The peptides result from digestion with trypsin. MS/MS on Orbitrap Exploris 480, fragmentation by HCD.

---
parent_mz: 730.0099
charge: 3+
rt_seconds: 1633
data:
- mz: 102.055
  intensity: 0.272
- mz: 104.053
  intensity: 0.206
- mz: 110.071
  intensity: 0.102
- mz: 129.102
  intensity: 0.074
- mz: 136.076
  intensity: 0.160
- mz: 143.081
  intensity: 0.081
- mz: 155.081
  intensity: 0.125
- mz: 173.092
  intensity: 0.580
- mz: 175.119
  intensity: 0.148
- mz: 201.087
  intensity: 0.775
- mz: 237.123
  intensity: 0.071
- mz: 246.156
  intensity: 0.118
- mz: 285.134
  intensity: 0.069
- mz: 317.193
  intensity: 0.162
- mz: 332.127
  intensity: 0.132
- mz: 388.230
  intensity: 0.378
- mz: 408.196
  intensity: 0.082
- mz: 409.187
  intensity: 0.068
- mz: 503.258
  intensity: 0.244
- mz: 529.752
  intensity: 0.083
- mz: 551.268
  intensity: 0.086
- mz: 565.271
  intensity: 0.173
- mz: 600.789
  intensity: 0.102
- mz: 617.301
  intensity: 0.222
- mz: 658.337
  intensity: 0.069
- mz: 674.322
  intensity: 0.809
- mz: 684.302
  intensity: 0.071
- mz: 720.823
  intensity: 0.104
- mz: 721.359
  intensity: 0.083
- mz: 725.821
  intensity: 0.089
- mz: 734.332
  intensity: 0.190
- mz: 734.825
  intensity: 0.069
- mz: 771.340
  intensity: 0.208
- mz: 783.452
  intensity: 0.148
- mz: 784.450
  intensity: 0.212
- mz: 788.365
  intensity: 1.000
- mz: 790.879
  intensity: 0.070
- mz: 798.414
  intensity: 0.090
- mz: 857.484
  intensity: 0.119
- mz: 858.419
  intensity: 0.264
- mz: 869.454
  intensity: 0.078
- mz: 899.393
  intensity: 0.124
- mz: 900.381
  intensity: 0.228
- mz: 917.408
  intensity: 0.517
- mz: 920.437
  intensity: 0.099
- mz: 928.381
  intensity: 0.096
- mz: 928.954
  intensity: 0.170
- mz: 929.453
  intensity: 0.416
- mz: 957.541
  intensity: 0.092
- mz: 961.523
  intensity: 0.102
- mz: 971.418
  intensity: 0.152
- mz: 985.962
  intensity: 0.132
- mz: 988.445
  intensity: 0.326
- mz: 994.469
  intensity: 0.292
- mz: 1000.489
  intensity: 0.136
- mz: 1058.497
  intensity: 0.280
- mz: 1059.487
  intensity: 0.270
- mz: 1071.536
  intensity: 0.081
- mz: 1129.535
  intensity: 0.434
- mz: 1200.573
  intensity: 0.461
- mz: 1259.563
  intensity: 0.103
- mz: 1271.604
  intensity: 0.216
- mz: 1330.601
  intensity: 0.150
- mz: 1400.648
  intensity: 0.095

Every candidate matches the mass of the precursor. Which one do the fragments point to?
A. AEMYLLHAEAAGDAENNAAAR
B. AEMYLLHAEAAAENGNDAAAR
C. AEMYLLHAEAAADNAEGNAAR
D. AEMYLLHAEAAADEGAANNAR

(B)

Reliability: 99%
Matched peaks:
788.37,y8
674.32,y7
201.09,b2
173.09,a2
917.41,y9
1200.57,b11
1129.54,b10
929.45,b8
388.23,y4
988.45,y10
994.47,y19^2
1058.50,b9
102.06,imm(E)
1059.49,y11
858.42,b7
503.26,y5
900.38,y9-NH3
617.30,y6
1271.60,b12
771.34,y8-NH3
104.05,imm(M)
734.33,y15^2
565.27,b10^2
928.95,y18^2
317.19,y3
136.08,imm(Y)
971.42,y10-NH3
1330.60,y14
175.12,y1
332.13,b3
985.96,y19-NH3^2
899.39,y9-H2O
246.16,y2
1259.56,y13
110.07,imm(H)
600.79,b11^2
920.44,y18-NH3^2
1400.65,b13
725.82,y15-NH3^2
529.75,b9^2
721.36,b6
408.20,int MYL
143.08,int AA
790.88,y16^2